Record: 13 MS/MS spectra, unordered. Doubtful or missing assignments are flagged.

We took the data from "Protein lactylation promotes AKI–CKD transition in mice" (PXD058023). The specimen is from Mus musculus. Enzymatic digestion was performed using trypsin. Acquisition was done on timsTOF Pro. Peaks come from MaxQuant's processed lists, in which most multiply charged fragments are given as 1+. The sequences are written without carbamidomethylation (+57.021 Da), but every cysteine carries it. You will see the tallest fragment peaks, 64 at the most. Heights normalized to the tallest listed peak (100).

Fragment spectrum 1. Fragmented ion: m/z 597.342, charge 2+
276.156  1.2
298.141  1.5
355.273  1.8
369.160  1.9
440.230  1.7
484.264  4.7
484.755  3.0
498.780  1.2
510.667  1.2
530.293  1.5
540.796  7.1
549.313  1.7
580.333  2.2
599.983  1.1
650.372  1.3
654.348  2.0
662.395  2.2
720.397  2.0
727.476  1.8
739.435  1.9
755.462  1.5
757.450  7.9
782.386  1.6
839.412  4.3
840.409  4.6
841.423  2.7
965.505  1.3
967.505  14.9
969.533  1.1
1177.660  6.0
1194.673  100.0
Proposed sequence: LIKGEK[hydroxyisobutyryl]YEK
Match confidence: fairly confident, 85%
Elemental formula: C55H92N12O17 | Calculated mass: 1192.6703 Da | Bonds covered: 6 of 8 | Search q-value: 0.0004
Assignments: 276.156 = y2+ | 355.273 = b3+ | 484.264 = y7++ | 540.796 = y8++ | 755.462 = b6+ | 782.386 = y5+ | 839.412 = y6+ | 840.409 = y6+ 13C | 967.505 = y7+

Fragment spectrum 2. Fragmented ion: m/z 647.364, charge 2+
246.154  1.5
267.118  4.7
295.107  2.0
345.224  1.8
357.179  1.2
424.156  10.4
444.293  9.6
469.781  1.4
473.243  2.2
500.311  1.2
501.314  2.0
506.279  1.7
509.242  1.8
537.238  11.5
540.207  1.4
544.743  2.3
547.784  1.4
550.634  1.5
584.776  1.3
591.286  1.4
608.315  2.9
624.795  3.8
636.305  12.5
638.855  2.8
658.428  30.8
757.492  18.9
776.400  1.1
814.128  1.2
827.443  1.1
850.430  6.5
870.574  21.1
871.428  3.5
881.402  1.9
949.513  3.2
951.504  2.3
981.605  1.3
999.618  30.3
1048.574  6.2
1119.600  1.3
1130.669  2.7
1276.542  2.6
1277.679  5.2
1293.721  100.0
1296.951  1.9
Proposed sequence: YMELVK[hydroxyisobutyryl]VVAR
Match confidence: fairly confident, 90%
Elemental formula: C59H100N14O16S | Calculated mass: 1292.7162 Da | Bonds covered: 9 of 9 | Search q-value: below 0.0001
Assignments: 246.154 = y2+ | 267.118 = a2+ | 295.107 = b2+ | 345.224 = y3+ | 424.156 = b3+ | 444.293 = y4+ | 473.243 = MELV internal | 500.311 = y8++ | 509.242 = a4+ | 537.238 = b4+ | 608.315 = a5+ | 636.305 = b5+ | 638.855 = prec-NH3++ | 658.428 = y5+ | 757.492 = y6+ | 850.430 = b6+ | 870.574 = y7+ | 949.513 = b7+ | 981.605 = y8-H2O+ | 999.618 = y8+ | 1048.574 = b8+ | 1119.600 = b9+ | 1130.669 = y9+ | 1293.721 = prec+

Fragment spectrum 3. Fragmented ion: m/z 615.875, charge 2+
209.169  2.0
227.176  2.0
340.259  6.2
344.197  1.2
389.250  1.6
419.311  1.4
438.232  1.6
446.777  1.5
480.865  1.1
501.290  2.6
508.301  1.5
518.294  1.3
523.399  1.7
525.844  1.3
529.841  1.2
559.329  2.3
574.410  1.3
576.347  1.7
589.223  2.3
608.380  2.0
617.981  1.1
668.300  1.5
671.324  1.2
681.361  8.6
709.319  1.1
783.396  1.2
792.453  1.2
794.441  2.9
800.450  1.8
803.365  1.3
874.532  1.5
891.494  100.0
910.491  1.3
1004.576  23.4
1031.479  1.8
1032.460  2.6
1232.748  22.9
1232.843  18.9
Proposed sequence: LIIPIYEK[hydroxyisobutyryl]R
Match confidence: fairly confident, 90%
Elemental formula: C59H99N13O15 | Calculated mass: 1229.7384 Da | Bonds covered: 6 of 8 | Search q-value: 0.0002
Assignments: 227.176 = b2+ | 340.259 = b3+ | 389.250 = y2+ | 518.294 = y3+ | 681.361 = y4+ | 794.441 = y5+ | 891.494 = y6+ | 1004.576 = y7+

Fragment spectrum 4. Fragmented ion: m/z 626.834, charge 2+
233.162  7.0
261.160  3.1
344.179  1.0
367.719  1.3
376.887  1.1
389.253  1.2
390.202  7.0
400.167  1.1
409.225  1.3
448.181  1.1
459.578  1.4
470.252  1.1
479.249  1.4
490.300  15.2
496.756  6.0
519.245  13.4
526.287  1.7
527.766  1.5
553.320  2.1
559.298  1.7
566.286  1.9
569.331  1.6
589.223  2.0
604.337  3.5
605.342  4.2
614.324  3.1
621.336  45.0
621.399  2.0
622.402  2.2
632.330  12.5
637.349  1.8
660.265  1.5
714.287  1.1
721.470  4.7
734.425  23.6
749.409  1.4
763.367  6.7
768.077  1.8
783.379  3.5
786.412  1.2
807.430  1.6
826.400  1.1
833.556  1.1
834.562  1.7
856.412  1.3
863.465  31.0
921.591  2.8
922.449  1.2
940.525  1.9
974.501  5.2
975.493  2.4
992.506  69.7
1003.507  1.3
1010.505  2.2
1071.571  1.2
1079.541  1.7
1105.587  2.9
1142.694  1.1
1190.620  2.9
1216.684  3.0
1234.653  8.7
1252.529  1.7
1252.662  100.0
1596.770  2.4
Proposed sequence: FLEEIMTK[hydroxyisobutyryl]R
Match confidence: fairly confident, 90%
Elemental formula: C56H93N13O17S | Calculated mass: 1251.6533 Da | Bonds covered: 7 of 8 | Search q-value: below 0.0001
Assignments: 233.162 = a2+ | 261.160 = b2+ | 367.719 = y5++ | 389.253 = y2+ | 390.202 = b3+ | 490.300 = y3+ | 496.756 = y7++ | 519.245 = b4+ | 604.337 = a5+ | 614.324 = b5-H2O+ | 621.336 = y4+ | 632.330 = b5+ | 734.425 = y5+ | 763.367 = b6+ | 863.465 = y6+ | 974.501 = y7-H2O+ | 975.493 = y7-NH3+ | 992.506 = y7+ | 1105.587 = y8+ | 1252.662 = prec+

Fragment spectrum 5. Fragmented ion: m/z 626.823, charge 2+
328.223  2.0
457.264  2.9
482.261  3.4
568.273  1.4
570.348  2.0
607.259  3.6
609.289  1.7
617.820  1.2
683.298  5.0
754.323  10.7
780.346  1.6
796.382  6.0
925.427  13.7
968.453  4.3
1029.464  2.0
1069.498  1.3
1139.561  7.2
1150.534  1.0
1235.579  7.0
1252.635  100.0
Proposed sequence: LK[hydroxyisobutyryl]EQM[Oxidation]SMKR
Match confidence: doubtful, 25%
Lower-ranked matches: LK[hydroxyisobutyryl]EQMSM[Oxidation]KR (doubtful, 15%)
These differ only in where the modification sits.
Assignments (top candidate): 328.223 = b2+ | 457.264 = b3+ | 617.820 = prec-H2O++ | 796.382 = y6+ | 925.427 = y7+ | 1139.561 = y8+ | 1252.635 = prec+

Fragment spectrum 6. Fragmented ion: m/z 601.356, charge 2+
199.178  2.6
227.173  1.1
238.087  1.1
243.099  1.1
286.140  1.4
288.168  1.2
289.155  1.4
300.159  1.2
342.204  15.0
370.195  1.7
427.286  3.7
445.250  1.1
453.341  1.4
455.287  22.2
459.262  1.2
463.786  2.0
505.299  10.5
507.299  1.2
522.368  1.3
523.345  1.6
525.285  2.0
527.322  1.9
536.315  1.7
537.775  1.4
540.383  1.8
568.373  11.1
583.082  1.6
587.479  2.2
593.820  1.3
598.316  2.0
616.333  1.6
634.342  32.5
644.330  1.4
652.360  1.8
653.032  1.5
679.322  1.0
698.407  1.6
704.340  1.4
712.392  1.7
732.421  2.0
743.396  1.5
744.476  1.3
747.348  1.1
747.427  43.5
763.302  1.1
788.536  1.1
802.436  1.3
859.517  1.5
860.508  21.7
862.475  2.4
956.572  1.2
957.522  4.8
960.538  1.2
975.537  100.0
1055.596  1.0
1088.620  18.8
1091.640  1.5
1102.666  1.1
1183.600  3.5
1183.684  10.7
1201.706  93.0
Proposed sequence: ILDLIESGK[hydroxyisobutyryl]K
Match confidence: fairly confident, 85%
Elemental formula: C54H96N12O18 | Calculated mass: 1200.6966 Da | Bonds covered: 7 of 9 | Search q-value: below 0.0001
Assignments: 199.178 = a2+ | 227.173 = b2+ | 342.204 = b3+ | 455.287 = b4+ | 505.299 = y4+ | 568.373 = b5+ | 616.333 = y5-H2O+ | 634.342 = y5+ | 747.427 = y6+ | 860.508 = y7+ | 957.522 = y8-H2O+ | 975.537 = y8+ | 1055.596 = b9+ | 1088.620 = y9+ | 1201.706 = prec+

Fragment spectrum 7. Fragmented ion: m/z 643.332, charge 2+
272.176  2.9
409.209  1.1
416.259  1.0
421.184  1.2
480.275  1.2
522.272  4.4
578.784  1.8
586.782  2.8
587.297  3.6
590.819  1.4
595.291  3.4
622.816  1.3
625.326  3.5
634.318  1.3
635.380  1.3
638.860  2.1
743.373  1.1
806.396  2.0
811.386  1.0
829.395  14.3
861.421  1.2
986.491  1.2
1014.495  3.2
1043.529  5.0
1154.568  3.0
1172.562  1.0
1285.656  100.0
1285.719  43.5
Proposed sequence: IEK[hydroxyisobutyryl]SFDAHPR
Match confidence: fairly confident, 90%
Elemental formula: C57H88N16O18 | Calculated mass: 1284.6462 Da | Bonds covered: 6 of 9 | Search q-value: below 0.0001
Assignments: 272.176 = y2+ | 421.184 = DAHP internal | 480.275 = y4+ | 522.272 = y8++ | 586.782 = y9++ | 595.291 = y5+ | 634.318 = prec-H2O++ | 806.396 = b6+ | 811.386 = y7-H2O+ | 829.395 = y7+ | 986.491 = a8+ | 1014.495 = b8+ | 1043.529 = y8+ | 1154.568 = y9-H2O+ | 1172.562 = y9+ | 1285.656 = prec+

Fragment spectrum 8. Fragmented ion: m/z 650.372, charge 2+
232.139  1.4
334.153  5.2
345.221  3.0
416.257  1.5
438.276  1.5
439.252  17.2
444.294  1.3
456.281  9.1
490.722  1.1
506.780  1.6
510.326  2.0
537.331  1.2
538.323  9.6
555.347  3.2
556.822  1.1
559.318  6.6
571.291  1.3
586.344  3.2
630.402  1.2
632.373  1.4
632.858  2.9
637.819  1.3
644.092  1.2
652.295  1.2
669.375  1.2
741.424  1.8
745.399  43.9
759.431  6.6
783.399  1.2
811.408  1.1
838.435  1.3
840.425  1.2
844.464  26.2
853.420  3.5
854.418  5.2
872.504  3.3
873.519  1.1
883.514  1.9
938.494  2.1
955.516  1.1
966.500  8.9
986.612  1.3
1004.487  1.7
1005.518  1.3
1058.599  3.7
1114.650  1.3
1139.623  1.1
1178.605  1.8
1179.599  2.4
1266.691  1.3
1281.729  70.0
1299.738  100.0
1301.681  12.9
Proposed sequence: QLK[hydroxyisobutyryl]VWDVIGR
Match confidence: fairly confident, 90%
Elemental formula: C60H98N16O16 | Calculated mass: 1298.7347 Da | Bonds covered: 8 of 9 | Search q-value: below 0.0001
Assignments: 232.139 = y2+ | 345.221 = y3+ | 438.276 = b3-H2O+ | 439.252 = b3-NH3+ | 444.294 = y4+ | 456.281 = b3+ | 537.331 = b4-H2O+ | 538.323 = b4-NH3+ | 555.347 = b4+ | 559.318 = y5+ | 586.344 = y9++ | 741.424 = b5+ | 745.399 = y6+ | 838.435 = b6-H2O+ | 844.464 = y7+ | 938.494 = b7-NH3+ | 955.516 = b7+ | 1058.599 = y8+ | 1299.738 = prec+

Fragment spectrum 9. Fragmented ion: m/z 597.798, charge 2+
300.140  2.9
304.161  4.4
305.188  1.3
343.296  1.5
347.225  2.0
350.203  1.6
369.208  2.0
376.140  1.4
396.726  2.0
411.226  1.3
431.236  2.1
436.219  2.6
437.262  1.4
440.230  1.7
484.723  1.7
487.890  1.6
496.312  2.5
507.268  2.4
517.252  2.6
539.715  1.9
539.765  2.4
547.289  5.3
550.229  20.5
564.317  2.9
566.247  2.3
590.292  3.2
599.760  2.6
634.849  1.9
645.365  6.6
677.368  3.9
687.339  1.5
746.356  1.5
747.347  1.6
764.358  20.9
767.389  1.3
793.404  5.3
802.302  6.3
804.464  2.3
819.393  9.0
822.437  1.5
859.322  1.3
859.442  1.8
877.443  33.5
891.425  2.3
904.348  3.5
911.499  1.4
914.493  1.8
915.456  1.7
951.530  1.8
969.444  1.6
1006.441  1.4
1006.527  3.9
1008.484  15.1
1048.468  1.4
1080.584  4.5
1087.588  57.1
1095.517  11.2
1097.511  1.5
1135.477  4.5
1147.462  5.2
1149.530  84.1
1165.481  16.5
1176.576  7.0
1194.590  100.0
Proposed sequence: VSMLK[hydroxyisobutyryl]MDER
Match confidence: fairly confident, 90%
Elemental formula: C49H87N13O17S2 | Calculated mass: 1193.5784 Da | Bonds covered: 6 of 8 | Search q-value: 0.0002
Assignments: 300.140 = b3-H2O+ | 304.161 = y2+ | 431.236 = b4+ | 550.229 = y4+ | 645.365 = b5+ | 746.356 = y5-H2O+ | 764.358 = y5+ | 877.443 = y6+ | 891.425 = b7+ | 1008.484 = y7+ | 1095.517 = y8+ | 1194.590 = prec+

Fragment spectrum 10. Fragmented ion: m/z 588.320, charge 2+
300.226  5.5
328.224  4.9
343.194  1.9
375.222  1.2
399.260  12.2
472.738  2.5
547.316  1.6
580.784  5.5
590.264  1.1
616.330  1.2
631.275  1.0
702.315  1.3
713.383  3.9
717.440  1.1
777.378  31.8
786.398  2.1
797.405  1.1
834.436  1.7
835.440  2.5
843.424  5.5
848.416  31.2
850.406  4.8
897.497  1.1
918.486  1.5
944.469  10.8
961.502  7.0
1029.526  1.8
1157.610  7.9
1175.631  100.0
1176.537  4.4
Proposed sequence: K[hydroxyisobutyryl]LAPSLM[Oxidation]DAK
Match confidence: tentative, 40%
Assignments: 300.226 = a2+ | 328.224 = b2+ | 399.260 = b3+ | 472.738 = y9-NH3++ | 616.330 = y6-CH4SO+ | 631.275 = PSLM[Oxidation]DA internal | 713.383 = y7-CH4SO+ | 777.378 = y7+ | 848.416 = y8+ | 897.497 = y9-CH4SO+ | 944.469 = y9-NH3+ | 961.502 = y9+ | 1029.526 = b9+ | 1175.631 = prec+

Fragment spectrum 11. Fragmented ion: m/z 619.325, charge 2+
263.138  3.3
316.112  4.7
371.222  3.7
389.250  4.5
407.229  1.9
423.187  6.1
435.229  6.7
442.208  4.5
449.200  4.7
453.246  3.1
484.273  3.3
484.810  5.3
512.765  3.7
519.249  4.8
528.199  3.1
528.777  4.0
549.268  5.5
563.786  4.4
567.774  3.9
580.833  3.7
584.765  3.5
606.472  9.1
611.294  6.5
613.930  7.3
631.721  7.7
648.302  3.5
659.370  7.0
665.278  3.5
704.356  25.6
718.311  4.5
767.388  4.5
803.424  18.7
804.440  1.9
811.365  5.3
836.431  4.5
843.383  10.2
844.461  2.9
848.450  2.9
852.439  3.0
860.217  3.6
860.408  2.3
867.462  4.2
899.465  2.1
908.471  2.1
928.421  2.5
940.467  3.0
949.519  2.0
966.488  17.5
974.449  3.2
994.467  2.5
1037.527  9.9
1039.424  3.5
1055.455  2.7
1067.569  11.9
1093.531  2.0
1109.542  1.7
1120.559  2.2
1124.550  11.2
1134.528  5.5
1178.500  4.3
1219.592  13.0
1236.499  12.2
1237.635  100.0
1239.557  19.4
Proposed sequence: LSAYVDEAK[hydroxyisobutyryl]R
Match confidence: fairly confident, 90%
Elemental formula: C54H88N14O19 | Calculated mass: 1236.6350 Da | Bonds covered: 6 of 9 | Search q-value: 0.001
Assignments: 316.112 = DEA internal | 389.250 = y2+ | 449.200 = AYVD internal | 704.356 = y5+ | 803.424 = y6+ | 966.488 = y7+ | 1037.527 = y8+ | 1124.550 = y9+ | 1237.635 = prec+

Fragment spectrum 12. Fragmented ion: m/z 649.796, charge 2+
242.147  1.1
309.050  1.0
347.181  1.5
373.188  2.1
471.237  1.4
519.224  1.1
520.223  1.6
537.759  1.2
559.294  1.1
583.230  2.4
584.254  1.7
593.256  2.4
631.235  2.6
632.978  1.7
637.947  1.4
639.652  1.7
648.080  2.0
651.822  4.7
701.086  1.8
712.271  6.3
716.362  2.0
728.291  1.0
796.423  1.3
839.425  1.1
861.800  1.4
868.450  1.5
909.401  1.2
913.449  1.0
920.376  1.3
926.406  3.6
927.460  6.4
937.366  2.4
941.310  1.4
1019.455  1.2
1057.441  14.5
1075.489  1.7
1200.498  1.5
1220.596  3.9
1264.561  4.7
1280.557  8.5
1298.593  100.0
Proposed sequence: LQMK[hydroxyisobutyryl]EM[Oxidation]TCR
Match confidence: fairly confident, 90%
Elemental formula: C51H91N15O18S3 | Calculated mass: 1297.5829 Da | Bonds covered: 5 of 8 | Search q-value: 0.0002
Assignments: 242.147 = b2+ | 373.188 = b3+ | 520.223 = y7-H2O++ | 583.230 = y4+ | 584.254 = y8-H2O++ | 593.256 = y8++ | 712.271 = y5+ | 716.362 = b5+ | 926.406 = y6+ | 1057.441 = y7+

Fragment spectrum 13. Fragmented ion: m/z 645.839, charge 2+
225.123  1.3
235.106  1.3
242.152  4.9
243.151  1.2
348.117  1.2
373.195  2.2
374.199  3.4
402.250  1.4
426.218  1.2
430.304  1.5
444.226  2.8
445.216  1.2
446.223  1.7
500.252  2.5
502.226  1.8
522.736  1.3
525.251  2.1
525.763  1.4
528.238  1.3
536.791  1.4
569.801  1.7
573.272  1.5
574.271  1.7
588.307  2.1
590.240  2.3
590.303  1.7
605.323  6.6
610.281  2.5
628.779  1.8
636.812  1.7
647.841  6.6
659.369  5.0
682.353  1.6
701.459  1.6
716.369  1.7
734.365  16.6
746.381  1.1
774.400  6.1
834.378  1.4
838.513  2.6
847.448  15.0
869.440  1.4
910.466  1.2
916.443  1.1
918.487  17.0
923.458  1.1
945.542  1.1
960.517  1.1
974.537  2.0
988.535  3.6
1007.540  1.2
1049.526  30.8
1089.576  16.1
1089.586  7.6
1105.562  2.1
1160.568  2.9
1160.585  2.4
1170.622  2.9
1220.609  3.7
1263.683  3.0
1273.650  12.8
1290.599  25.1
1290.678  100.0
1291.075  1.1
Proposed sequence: LQMAIEESK[hydroxyisobutyryl]R
Match confidence: fairly confident, 90%
Elemental formula: C54H95N15O19S | Calculated mass: 1289.6649 Da | Bonds covered: 5 of 9 | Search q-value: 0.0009
Assignments: 225.123 = b2-NH3+ | 242.152 = b2+ | 426.218 = b4-H2O+ | 444.226 = b4+ | 605.323 = y4+ | 734.365 = y5+ | 847.448 = y6+ | 918.487 = y7+ | 1049.526 = y8+ | 1160.568 = y9-NH3+